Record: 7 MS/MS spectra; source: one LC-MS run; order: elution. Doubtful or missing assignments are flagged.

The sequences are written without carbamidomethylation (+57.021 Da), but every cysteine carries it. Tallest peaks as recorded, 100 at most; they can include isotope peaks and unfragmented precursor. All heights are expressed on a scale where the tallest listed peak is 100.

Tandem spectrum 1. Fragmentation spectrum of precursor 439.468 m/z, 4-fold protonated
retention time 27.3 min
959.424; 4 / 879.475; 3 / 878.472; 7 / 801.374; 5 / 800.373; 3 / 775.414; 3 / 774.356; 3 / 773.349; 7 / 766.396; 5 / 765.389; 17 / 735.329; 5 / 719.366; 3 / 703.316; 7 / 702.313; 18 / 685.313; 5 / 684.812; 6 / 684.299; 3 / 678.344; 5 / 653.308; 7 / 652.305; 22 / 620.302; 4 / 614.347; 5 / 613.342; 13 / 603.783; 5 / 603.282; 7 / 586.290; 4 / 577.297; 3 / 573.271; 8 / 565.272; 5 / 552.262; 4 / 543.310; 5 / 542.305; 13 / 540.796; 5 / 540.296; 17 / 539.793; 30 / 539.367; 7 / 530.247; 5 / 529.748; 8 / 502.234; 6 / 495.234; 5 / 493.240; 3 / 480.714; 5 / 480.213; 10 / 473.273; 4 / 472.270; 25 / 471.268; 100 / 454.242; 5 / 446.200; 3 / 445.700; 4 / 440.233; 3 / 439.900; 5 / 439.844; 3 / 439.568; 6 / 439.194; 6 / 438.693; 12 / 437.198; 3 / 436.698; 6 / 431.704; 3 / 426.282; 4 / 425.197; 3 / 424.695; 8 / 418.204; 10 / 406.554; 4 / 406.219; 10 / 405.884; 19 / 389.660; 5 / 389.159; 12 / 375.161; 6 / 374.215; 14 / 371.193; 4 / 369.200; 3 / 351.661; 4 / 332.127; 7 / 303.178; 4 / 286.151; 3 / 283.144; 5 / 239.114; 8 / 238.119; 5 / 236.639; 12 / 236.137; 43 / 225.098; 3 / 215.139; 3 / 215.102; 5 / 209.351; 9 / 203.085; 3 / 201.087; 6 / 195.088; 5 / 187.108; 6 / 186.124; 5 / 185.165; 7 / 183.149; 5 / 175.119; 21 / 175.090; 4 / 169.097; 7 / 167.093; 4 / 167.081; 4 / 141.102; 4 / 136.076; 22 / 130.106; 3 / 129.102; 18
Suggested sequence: VGCHTSPHLISFNER with an M+1 precursor
How sure: very likely, 90%
What each peak is:
652.305 y5
175.119 y1
129.102 a2
765.389 y6
418.204 y3
653.308 y5 isotope
878.472 y7
565.272 y4
766.396 y6 isotope
495.234 b9++
552.262 y14+++
586.290 b11-H2O++
879.475 y7 isotope
286.151 y2-H2O
130.106 a2 isotope
719.366 y12++
Another precursor seems to contribute: VDPSAPTGVYFVSHDNHGHR, charge 5, m/z 439.21; its peaks: b2 215.102, y3 369.200, y5 620.302, y6 735.329, y8 959.424

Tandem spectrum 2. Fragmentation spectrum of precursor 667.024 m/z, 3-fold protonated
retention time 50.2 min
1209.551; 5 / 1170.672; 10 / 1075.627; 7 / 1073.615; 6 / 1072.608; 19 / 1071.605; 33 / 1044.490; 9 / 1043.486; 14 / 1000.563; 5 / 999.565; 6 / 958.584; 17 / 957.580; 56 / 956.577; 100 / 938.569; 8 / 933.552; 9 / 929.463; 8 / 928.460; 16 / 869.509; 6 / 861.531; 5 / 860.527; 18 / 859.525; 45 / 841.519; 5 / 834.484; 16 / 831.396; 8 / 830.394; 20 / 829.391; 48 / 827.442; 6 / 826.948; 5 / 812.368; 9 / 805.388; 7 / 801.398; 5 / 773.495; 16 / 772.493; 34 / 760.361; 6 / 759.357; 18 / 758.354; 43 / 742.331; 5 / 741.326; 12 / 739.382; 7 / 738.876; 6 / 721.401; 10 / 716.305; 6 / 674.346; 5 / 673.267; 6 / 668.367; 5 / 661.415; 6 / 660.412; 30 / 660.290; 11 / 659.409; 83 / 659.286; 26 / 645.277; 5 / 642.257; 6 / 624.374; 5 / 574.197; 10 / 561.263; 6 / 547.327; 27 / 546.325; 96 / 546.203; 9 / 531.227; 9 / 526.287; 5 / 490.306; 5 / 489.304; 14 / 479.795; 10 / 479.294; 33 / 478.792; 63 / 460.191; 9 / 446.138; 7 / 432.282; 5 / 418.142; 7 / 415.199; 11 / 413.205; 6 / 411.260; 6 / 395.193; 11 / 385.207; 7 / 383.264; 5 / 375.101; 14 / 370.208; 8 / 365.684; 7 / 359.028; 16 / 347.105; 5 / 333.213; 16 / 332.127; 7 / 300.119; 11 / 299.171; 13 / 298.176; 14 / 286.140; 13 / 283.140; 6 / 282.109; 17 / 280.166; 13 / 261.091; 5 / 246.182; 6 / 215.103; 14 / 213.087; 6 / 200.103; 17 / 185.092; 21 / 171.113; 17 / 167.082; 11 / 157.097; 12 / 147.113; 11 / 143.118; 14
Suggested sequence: not identified

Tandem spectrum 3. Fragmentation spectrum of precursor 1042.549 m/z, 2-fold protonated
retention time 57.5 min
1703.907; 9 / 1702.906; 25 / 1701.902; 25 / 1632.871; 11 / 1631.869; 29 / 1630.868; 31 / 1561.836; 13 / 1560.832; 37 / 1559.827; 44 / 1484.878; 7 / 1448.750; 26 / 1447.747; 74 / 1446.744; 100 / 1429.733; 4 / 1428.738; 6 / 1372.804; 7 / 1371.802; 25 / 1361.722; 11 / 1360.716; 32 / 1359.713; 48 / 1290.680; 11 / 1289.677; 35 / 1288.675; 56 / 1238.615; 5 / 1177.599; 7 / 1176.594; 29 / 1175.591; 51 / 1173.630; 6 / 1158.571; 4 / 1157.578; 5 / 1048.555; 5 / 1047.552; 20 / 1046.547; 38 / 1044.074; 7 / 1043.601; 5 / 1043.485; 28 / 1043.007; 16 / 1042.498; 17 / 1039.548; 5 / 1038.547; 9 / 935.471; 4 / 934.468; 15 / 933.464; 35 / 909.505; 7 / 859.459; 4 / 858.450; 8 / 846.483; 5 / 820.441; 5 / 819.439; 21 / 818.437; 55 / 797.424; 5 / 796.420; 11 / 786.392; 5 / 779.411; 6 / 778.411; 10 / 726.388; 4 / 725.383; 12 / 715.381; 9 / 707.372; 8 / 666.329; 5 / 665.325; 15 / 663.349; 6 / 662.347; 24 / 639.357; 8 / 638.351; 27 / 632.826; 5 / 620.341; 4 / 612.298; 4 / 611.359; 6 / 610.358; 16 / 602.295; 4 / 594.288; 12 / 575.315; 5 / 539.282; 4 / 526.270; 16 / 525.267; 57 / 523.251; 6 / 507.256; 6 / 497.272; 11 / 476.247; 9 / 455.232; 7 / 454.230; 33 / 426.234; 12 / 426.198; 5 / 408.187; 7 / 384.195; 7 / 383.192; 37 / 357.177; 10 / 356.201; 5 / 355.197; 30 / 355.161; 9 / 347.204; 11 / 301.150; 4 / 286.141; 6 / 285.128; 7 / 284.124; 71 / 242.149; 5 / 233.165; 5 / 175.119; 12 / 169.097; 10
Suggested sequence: none found

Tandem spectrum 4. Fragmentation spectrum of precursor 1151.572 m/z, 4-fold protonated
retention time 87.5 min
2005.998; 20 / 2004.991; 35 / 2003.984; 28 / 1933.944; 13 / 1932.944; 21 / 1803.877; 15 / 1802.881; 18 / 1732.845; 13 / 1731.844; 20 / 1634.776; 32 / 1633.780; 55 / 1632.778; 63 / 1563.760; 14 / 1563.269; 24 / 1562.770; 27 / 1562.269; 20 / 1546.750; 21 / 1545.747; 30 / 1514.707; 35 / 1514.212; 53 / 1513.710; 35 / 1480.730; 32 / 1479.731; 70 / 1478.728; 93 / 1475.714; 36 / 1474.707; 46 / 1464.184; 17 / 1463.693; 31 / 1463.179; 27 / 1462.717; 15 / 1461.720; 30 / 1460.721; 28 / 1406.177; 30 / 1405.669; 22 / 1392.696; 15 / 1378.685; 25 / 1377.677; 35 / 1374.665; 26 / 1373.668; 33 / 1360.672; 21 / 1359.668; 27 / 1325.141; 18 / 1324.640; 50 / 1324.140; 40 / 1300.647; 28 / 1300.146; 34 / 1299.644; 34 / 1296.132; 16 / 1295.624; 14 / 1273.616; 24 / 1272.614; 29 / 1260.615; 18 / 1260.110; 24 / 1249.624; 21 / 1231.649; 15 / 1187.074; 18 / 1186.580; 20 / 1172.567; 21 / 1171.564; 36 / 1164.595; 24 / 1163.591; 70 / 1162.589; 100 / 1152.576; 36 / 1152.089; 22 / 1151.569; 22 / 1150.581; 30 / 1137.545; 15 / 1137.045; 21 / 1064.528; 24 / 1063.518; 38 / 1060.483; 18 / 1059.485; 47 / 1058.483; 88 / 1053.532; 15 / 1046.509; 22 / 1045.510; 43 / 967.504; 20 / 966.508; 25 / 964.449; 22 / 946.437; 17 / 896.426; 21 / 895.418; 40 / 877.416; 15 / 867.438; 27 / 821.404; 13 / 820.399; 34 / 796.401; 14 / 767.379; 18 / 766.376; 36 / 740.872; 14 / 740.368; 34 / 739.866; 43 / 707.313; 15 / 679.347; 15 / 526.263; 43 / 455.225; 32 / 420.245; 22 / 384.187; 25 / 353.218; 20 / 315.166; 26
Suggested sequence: none found

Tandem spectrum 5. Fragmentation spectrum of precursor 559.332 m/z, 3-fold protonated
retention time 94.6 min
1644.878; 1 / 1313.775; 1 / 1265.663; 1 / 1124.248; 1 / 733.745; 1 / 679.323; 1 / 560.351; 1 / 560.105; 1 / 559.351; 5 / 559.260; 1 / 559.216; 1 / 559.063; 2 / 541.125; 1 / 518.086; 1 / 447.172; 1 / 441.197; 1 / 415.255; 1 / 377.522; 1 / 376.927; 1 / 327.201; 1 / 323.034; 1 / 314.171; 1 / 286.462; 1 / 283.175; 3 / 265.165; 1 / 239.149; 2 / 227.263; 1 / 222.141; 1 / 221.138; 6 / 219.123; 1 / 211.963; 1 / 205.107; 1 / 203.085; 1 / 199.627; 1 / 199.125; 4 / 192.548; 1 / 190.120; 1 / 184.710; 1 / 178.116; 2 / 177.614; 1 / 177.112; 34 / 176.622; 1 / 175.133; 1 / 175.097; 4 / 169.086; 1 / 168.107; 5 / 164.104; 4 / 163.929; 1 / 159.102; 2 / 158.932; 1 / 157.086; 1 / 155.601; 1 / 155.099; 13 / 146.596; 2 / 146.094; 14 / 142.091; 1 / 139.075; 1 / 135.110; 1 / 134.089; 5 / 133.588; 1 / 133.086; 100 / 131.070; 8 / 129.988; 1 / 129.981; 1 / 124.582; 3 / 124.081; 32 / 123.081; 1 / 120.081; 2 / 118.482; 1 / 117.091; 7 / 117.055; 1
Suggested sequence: unknown

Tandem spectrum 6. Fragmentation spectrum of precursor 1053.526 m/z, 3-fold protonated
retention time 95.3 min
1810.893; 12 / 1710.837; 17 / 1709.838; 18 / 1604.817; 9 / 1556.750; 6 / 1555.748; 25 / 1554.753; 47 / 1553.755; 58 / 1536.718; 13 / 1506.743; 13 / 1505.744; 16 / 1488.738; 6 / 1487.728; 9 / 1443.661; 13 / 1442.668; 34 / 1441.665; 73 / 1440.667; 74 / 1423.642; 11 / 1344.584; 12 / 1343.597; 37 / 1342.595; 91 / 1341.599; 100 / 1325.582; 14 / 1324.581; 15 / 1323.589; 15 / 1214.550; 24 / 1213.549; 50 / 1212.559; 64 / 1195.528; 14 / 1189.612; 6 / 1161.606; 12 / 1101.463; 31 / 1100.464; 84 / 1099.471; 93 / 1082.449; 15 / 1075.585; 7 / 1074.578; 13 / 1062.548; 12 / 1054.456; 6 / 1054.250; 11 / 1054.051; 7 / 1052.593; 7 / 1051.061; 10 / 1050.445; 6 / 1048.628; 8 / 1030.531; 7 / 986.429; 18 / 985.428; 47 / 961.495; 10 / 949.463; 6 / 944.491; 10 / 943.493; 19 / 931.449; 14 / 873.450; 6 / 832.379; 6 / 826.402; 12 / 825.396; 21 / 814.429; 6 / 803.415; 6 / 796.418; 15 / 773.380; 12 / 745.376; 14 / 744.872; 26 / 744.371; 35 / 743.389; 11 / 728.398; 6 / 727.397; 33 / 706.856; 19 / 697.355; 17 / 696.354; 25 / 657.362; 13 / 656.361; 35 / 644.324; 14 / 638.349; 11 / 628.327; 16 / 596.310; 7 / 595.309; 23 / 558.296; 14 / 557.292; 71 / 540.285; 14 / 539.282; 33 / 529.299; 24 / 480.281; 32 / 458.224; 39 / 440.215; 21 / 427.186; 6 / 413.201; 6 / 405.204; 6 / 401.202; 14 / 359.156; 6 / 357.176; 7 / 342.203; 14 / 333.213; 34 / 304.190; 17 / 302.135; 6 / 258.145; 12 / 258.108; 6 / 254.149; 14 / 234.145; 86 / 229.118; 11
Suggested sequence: no confident match

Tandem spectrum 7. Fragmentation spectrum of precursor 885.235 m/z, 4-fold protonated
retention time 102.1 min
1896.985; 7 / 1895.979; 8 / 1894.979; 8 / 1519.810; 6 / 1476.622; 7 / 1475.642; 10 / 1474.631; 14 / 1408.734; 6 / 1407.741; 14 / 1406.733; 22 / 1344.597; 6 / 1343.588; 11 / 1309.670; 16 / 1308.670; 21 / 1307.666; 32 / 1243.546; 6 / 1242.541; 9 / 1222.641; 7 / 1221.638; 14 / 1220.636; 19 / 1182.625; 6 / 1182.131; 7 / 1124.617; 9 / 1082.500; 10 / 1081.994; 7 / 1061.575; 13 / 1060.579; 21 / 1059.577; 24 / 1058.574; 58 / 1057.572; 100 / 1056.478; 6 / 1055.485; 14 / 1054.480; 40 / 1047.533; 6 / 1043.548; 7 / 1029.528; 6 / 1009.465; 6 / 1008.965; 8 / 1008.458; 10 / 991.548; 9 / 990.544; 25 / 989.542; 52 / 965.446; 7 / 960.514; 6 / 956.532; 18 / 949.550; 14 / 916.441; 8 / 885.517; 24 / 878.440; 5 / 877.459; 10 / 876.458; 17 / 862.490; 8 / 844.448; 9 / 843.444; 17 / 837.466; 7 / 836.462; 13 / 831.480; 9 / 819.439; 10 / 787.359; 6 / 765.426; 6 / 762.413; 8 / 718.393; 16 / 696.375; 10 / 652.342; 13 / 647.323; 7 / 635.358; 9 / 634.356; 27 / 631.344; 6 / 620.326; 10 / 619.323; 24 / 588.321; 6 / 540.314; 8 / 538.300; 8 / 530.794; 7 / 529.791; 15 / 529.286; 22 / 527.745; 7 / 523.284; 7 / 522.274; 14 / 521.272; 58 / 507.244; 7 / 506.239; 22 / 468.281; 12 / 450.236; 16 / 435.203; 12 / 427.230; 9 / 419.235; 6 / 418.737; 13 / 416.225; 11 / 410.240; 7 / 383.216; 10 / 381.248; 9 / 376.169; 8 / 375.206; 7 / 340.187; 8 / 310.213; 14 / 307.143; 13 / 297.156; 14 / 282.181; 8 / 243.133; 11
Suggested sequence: none found

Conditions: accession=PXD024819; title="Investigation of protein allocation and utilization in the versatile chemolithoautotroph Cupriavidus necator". The material is from Cupriavidus necator H16. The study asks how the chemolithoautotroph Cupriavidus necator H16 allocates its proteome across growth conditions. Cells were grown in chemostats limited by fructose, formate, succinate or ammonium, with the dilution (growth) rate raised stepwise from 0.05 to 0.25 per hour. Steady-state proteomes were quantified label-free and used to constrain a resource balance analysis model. Sample details: strain: H16 (DSM 428); genome: GCA_000009285.2; material: whole cells; setting: chemostat steady state; medium: minimal medium, ammonium limitation (fructose carbon source); dilution rate: 0.20 per hour. The protease used was trypsin. Peptides were fragmented with HCD and the spectra were recorded on Q Exactive HF.